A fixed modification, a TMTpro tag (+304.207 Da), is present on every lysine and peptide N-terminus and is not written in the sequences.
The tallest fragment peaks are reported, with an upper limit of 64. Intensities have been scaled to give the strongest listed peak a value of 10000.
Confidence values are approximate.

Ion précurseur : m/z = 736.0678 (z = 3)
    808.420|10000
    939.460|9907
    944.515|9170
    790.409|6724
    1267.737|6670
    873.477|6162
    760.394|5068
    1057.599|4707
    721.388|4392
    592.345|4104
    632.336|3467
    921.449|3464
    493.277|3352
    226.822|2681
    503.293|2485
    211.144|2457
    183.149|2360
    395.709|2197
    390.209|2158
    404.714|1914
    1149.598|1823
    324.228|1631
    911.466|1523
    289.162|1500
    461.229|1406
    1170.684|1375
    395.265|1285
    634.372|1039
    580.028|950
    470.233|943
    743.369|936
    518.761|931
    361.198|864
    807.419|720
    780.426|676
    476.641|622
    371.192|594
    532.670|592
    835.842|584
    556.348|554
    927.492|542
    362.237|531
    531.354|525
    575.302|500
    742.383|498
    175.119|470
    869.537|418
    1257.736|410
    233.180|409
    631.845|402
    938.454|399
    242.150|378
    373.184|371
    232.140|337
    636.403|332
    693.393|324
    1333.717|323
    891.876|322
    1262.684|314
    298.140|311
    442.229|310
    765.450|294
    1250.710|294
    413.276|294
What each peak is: y1 at 175.119 | internal-PL-CO at 183.149 | internal-PL at 211.144 | y2 at 232.140 | internal-LQ at 242.150 | y3 at 289.162 | internal-PLL at 324.228 | b1 at 362.237 | internal-LQE at 371.192 | y4-NH3 at 373.184 | y4 at 390.209 | internal-PLLA at 395.265 | internal-ALQE at 442.229 | b2 at 493.277 | y5 at 503.293 | b3 at 592.345 | y6 at 632.336 | y12++ at 634.372 | a4 at 693.393 | b4 at 721.388 | y7-H2O at 742.383 | y7-NH3 at 743.369 | y7 at 760.394 | a5 at 780.426 | b5-H2O at 790.409 | b5 at 808.420 | y8 at 873.477 | a6 at 911.466 | b6-H2O at 921.449 | y9-NH3 at 927.492 | b6 at 939.460 | y9 at 944.515 | y10 at 1057.599 | b8 at 1149.598 | y11 at 1170.684 | y12-NH3 at 1250.710 | b9 at 1262.684 | y12 at 1267.737 | b10 at 1333.717
Plausible peptides:
1) GMVESMPLLALQELTGGR [99%]
Precursor error: -0.3 ppm
Backbone bonds with an ion: 17 of 17
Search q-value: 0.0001
Protein's organism: Bdellovibrio bacteriovorus

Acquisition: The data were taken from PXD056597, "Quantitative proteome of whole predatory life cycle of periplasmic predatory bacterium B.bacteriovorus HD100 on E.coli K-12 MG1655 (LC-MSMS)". This one is from Bdellovibrio bacteriovorus HD100. Conditions of this sample: strain: HD100 and K-12 MG1655; material: cell pellet; genotype: wild type; medium: Ca/HEPES buffer. The peptides come from proteins digested with trypsin. Measured on Orbitrap Fusion Lumos.